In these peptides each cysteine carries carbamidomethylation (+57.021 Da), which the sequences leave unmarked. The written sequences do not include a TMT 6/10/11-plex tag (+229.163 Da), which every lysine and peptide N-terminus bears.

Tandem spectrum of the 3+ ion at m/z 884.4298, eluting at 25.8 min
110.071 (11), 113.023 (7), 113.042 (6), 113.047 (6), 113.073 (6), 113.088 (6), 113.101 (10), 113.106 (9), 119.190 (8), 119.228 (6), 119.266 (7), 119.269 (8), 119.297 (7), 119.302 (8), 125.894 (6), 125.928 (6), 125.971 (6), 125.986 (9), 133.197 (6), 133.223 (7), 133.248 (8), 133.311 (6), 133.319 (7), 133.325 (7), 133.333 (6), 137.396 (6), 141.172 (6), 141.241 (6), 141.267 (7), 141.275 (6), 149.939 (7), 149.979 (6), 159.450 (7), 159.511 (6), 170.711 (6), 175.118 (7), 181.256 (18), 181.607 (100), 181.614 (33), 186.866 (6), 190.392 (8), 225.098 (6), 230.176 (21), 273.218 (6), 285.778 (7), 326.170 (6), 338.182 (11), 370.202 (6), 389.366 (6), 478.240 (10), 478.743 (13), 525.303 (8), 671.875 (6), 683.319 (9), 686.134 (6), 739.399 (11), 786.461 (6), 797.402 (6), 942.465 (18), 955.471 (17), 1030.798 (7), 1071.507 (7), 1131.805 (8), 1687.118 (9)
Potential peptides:
- THGVDTDYPLDHEFITGGEYR (90%)
Formula: C115[13C]4H172N29[15N]O39
Calculated monoisotopic mass: 2650.2502 Da
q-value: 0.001
Source protein: DNA gyrase subunit B (gyrB, P0AES7)
Location: 668-688
Organism: Escherichia coli
Precursor neutral mass: 2650.268 Da
Order not shown by the fragments: T1-G3, V4-D5, T6-D7, Y8-H12, F14-E19
Fragment assignments: [(175.118, "y1"), (338.182, "y2"), (942.465, "y8"), (1071.507, "y9"), (525.303, "b3"), (739.399, "b5"), (370.202, "b5++"), (955.471, "b7"), (478.240, "b7++"), (110.071, "imm H")]

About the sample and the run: Organism of origin: Escherichia coli. Experimental condition: strain: DH5-alpha; material: cell lysate digest; medium: LB broth. Digestion was done with trypsin. MS2 spectra: HCD, acquired on Orbitrap Fusion.